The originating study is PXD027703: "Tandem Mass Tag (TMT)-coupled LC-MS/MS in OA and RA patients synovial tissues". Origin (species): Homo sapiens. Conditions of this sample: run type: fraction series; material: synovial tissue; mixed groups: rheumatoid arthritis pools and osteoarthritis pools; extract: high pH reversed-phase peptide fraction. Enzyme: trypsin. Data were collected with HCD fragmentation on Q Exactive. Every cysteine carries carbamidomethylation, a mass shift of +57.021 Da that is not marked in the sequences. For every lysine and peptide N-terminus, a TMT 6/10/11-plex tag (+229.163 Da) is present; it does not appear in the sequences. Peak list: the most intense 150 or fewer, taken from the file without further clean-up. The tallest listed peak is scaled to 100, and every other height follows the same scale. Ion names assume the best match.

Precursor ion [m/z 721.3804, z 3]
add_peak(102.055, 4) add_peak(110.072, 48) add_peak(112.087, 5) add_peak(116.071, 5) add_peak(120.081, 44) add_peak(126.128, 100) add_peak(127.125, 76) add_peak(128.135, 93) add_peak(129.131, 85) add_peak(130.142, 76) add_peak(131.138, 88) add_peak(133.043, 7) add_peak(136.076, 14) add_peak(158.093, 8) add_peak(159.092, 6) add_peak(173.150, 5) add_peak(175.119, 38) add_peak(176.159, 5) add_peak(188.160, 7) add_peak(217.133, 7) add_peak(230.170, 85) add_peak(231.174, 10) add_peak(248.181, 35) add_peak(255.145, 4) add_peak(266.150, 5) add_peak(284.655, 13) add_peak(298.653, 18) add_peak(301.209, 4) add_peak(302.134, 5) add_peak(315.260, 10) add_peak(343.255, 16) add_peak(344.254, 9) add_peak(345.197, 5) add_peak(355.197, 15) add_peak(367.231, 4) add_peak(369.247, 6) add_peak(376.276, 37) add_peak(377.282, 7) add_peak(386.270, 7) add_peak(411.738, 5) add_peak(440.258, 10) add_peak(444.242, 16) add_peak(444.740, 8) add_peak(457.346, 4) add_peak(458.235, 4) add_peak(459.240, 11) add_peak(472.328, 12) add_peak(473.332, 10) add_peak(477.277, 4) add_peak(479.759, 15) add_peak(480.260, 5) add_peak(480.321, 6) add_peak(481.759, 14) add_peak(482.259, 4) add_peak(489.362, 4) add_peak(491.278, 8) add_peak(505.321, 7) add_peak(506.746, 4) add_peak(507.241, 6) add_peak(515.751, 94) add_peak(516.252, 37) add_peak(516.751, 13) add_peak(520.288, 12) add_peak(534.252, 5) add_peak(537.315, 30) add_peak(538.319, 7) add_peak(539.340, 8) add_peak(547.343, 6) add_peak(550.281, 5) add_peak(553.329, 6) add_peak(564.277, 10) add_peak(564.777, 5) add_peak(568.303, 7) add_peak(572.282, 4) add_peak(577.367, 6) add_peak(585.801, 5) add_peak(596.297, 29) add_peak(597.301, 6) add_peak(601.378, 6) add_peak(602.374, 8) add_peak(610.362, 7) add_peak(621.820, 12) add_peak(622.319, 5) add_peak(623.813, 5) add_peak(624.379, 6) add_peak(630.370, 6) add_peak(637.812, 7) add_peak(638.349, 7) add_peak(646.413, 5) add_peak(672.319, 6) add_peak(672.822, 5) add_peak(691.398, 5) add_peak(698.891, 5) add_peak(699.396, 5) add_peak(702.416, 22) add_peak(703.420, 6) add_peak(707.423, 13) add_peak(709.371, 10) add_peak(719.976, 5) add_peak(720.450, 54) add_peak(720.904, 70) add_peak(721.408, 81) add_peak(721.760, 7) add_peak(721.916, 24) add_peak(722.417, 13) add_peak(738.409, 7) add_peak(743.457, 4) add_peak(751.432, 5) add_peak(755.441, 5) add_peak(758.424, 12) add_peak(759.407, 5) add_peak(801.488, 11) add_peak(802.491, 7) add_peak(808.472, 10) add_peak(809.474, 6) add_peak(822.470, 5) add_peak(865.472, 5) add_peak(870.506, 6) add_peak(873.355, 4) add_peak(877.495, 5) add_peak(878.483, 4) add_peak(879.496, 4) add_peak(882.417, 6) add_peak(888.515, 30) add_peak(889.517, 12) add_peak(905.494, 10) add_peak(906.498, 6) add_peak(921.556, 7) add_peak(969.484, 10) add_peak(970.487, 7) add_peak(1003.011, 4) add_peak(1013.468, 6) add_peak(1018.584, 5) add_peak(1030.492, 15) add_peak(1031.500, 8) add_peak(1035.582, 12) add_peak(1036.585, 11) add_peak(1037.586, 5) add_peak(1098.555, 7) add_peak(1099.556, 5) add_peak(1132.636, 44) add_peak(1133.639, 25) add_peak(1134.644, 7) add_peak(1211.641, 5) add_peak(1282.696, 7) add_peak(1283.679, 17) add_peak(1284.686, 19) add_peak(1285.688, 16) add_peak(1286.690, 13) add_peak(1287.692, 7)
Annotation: {"102.055": "E immonium", "112.087": "R-NH3 immonium", "120.081": "F immonium", "126.128": "tag reporter", "127.125": "tag reporter", "128.135": "tag reporter", "129.131": "tag reporter", "130.142": "tag reporter", "131.138": "tag reporter", "133.043": "C(cam) immonium", "158.093": "y1-NH3", "175.119": "y1", "230.170": "intact tag", "231.174": "intact tag M+1", "302.134": "TEA internal", "386.270": "b1", "458.235": "b6++", "472.328": "y4", "506.746": "b7-H2O++", "507.241": "b7-NH3++", "515.751": "b7++", "516.252": "b7++ M+1", "516.751": "b7++ M+2", "553.329": "b3-NH3", "564.277": "b8++", "564.777": "b8++ M+1", "637.812": "b9++", "672.319": "b10-H2O++", "672.822": "b10-H2O++ M+1", "702.416": "y6", "703.420": "y6 M+1", "738.409": "b5-NH3", "755.441": "b5", "801.488": "y7", "802.491": "y7 M+1", "870.506": "y8-H2O", "888.515": "y8", "889.517": "y8 M+1", "1013.468": "b7-NH3", "1030.492": "b7", "1031.500": "b7 M+1", "1035.582": "y9", "1132.636": "y10", "1133.639": "y10 M+1", "1134.644": "y10 M+2"}
Putative IDs: {"RPSANCDPFSVTEALIR": "very high"}
Mods: only the fixed ones
Chemical formula: C90[13C]4H153N26[15N]O29S
Calculated mass: 2161.1153 Da
Precursor error: +1.9 ppm
Intensity explained: 50%
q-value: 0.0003
Protein: Glutamine synthetase (GLUL, P15104)
Organism: Homo sapiens
Probable co-eluting peptide: DNHLLGTFDLTGIPPAPR [z=3] - y4 440.258, b2 459.240, y5 537.315, b3 596.297, y7 707.423, y8 808.472, b5 822.470, y9 921.556, y10 1036.585